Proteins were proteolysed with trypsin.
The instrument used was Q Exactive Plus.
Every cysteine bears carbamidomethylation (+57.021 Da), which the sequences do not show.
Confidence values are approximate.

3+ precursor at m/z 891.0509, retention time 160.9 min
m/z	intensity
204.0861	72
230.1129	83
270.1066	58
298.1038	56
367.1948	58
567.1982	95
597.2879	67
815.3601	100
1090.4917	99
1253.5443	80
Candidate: [Gln->pyro-Glu]-QADGPDM[Oxidation]QSLFTQYFQSMTEYGK
Conf.: 0.90
Also possible: none close
Chemical formula: C117H167N27O41S2 | Calculated mass: 2670.1254 Da | Precursor mass error: +2.0 ppm | Share of listed intensity explained: 91% | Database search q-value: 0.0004 | Precursor neutral mass: 2670.131 Da
Labelled peaks: {"y3": 367.1948, "y5": 597.2879, "y7": 815.3601, "y9": 1090.4917, "y10": 1253.5443, "b3": 298.1038, "b6": 567.1982, "a3": 270.1066, "int TQ": 230.1129}